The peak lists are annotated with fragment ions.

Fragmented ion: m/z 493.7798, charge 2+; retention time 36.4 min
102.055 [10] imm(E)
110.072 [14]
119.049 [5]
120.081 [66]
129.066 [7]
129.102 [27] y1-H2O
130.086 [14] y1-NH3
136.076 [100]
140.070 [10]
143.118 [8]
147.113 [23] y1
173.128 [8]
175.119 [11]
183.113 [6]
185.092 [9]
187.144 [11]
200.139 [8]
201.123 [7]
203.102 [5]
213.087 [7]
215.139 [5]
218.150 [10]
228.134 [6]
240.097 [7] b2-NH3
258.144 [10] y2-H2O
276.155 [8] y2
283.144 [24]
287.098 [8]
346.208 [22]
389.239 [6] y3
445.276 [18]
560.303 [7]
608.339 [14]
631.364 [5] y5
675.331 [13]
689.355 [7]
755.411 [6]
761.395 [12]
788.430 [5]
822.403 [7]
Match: QQVLELEK
Confidence in the match: fairly high, 90%
Error: +0.6 ppm | Share of listed intensity explained: 20% | Cleavages seen: 4 of 7 | Stretches of unproven order: Q1-V3, L4-E5
Probable second peptide in the scan: ETFYVGAAK, 2+, precursor 493.25. Ions: y2 (218.150), y4 (346.208), y5 (445.276), y6 (608.339), y7 (755.411)

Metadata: The sample was sourced from Homo sapiens. Digest: trypsin. The mass spectrometer used was Q Exactive, with HCD as the fragmentation method.